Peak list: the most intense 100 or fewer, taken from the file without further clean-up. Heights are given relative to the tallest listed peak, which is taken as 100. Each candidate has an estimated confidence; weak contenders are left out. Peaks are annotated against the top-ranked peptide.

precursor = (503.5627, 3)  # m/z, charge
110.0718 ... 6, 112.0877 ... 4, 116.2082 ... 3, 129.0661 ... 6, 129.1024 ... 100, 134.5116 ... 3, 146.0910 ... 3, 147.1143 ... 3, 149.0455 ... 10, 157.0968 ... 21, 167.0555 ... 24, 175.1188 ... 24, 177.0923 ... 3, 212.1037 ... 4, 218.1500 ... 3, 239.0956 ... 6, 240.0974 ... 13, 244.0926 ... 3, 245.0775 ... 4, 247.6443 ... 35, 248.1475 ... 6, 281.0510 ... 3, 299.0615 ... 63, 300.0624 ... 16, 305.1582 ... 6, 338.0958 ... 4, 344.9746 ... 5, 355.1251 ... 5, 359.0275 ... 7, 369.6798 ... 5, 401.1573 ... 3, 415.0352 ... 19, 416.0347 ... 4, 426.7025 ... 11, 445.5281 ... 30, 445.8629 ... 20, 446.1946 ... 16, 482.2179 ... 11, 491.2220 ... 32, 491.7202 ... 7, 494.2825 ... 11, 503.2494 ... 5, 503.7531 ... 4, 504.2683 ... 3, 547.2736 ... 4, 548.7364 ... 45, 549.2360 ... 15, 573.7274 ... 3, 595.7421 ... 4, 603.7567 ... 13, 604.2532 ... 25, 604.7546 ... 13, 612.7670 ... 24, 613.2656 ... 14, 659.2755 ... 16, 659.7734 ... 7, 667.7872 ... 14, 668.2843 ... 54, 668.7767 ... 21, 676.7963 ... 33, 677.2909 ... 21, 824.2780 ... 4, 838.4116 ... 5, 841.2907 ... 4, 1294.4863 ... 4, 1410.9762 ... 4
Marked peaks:
ion	m/z
y1 +R	175.12
y3 +YR	494.28
y3 2+	247.64
y4 2+ +D	305.16
y5 2+ +E	369.68
y6 2+ +N	426.70
y7 2+ +E	491.22
y8 2+ +D	548.74
y9 2+ +Q	612.77
y10 2+ +Q	676.80
b2 +GV	157.10
b11 2+	667.79
y7-H2O 2+	482.22
y9-H2O 2+	603.76
y9-NH3 2+	604.25
y10-NH3 2+	668.28
b11-NH3 2+	659.28
a2	129.10
internal-QD	244.09
internal-DE	245.08
immonium R-NH3	112.09
y3 2+ isotope	248.15
y7 2+ isotope	491.72
y8 2+ isotope	549.24
y9-NH3 2+ isotope	604.75
y9 2+ isotope	613.27
b11-NH3 2+ isotope	659.77
Peptide candidates:
1) GVQQDENEDYRR (confidence 0.99)
Monoisotopic mass: 1507.6651 Da
Bonds covered: 9 of 11
Source protein: HEAT repeat-containing protein (TGGT1_231600, A0A125YHR1)
Location: 978-989
Precursor neutral mass: 1507.666 Da

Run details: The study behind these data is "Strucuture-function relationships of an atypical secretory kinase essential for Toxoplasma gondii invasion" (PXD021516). Sampled organism(s): Toxoplasma gondii GT1. The peptides come from proteins digested with trypsin. Acquired on Q Exactive Plus.